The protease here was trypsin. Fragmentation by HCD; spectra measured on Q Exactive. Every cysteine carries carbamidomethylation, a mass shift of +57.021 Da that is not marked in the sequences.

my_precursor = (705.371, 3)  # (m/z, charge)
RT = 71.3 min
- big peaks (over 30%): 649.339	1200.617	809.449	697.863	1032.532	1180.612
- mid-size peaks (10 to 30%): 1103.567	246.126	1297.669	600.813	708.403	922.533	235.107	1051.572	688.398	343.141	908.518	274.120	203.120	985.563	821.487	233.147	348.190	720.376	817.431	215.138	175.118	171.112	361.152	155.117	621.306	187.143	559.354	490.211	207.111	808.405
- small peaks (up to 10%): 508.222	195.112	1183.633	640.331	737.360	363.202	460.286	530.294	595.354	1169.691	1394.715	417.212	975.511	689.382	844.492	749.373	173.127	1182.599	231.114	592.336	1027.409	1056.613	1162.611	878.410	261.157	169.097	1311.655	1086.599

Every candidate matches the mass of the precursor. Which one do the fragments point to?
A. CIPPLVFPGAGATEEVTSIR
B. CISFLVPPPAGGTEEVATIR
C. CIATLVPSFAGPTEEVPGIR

Option B, CISFLVPPPAGGTEEVATIR. Matched b and y ion counts: 3 for A, 19 for B and 2 for C.

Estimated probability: 99%
Identified fragments: int. PA 169.10, int. VA 171.11, y1+ 175.12, int. TI-CO 187.14, int. PP 195.11, int. SF-CO 207.11, int. TI 215.14, int. SF 235.11, a2+ 246.13, int. FL 261.16, b2+ 274.12, b3-H2O+ 343.14, int. ISF 348.19, b3+ 361.15, int. PPPA 363.20, y4+ 460.29, b4-H2O+ 490.21, b4+ 508.22, y5+ 559.35, y12++ 600.81, b5+ 621.31, y13-H2O++ 640.33, y13++ 649.34, y6+ 688.40, y14++ 697.86, b6+ 720.38, b7+ 817.43, y9+ 975.51, y10+ 1032.53, y11+ 1103.57, y12-H2O+ 1182.60, y12+ 1200.62, b13+ 1297.67, y14+ 1394.72